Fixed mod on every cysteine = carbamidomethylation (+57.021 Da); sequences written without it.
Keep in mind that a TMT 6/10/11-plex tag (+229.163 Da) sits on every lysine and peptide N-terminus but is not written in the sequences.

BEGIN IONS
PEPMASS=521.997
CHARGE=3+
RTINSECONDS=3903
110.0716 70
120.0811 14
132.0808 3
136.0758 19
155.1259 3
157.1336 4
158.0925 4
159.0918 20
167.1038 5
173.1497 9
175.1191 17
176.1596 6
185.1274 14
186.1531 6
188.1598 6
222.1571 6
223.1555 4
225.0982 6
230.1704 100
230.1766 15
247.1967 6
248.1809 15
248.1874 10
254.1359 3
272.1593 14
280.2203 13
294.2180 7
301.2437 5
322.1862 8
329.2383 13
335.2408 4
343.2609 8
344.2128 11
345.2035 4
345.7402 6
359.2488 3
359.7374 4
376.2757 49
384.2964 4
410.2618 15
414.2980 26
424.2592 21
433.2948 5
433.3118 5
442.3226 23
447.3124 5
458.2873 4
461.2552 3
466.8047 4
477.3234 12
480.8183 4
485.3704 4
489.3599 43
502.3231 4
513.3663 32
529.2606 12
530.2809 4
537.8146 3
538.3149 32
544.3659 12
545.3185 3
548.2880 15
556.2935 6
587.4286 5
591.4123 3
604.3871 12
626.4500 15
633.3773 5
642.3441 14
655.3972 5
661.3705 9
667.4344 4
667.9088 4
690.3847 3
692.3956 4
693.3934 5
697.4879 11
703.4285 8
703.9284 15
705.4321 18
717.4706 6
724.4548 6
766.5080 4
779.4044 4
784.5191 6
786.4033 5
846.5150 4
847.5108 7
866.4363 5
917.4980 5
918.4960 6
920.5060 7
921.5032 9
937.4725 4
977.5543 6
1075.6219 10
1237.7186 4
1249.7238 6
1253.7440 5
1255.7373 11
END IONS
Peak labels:
intact tag 230.1704
y1 376.2757
y2 489.3599
b5^2 538.3149
b3^2 424.2592
y3 604.3871
b5 1075.6219
b1^2 294.2180
b3 847.5108
y4 717.4706
y6 977.5543
b1 587.4286
b2^2 359.7374
y5 846.5150
y1-NH3 359.2488
Plausible peptides: {"KMEIDLK": "99%"}
Modifications: only the fixed ones; Monoisotopic mass: 1562.9674 Da; Share of listed intensity explained: 29%; Bond coverage: 6 of 6; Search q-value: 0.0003; From protein: Myosin-10 (MYH10, P35580); Location: 1621-1627; Measured neutral mass: 1562.969 Da

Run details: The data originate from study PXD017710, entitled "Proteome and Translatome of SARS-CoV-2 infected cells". The biological material was derived from Homo sapiens. Sample details: run type: fraction series; material: cells; fraction: 6. The protease used was trypsin. Fragmentation: HCD; instrument: Q Exactive HF.